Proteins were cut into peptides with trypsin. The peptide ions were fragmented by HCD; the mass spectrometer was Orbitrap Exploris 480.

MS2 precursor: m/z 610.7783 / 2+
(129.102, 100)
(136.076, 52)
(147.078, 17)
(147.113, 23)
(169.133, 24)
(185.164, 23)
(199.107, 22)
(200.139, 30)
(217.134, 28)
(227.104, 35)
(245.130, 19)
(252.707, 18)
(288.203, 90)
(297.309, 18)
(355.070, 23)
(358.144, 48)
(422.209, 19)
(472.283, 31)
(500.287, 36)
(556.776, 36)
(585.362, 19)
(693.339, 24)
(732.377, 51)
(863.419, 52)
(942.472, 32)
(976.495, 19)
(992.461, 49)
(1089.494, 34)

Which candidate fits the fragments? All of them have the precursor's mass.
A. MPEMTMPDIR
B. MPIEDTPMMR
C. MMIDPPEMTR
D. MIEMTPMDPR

Choose A, MPEMTMPDIR. Matches (b and y ions) = 6 for A, 2 for B, 1 for C and 2 for D.

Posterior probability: 0.99
Identified fragments:
- 288.203: y2
- 358.144: b3
- 500.287: y4
- 732.377: y6
- 863.419: y7
- 992.461: y8